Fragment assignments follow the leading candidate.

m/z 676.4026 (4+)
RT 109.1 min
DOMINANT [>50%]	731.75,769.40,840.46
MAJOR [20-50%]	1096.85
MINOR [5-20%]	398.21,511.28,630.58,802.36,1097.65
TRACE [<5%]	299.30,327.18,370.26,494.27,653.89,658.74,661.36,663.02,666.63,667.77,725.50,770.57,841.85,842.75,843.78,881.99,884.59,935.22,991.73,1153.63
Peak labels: y16^2 = 884.59 | y17^2 +T = 935.22 | y18^3 +L = 661.36 | y20^2 +PL = 1096.85 | y21^2 +I = 1153.63 | y21^3 = 769.40 | y22^3 +V = 802.36 | y23^3 +N = 840.46 | b3 +AIN = 299.30 | b4 +V = 398.21 | b5 +I = 511.28 | a4 = 370.26 | b14^2 or y20^3 = 731.75
ID: AINVIPLLTPAVMEKIEAVVQTKPK (prob. 90%)
Mods: none
Error: -0.1 ppm
Bonds covered: 7 of 24
Taxon: Pisum sativum

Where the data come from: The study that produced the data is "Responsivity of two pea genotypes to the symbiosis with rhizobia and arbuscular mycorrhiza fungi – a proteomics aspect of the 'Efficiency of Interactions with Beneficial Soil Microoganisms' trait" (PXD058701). Organism(s): Lathyrus oleraceus. Sample details: strain: k-3358 (low responsive); material: root; treatment: Rhizobium leguminosarum bv. viciae RCAM 1026 + arbuscular mycorrhizal fungi; time: 4 weeks growth; medium: non-sterile soil. The proteins underwent trypsin digestion. Peptides were fragmented with CID and the spectra were recorded on LTQ Orbitrap. Fragment masses are of low resolution, good to about 0.5 m/z.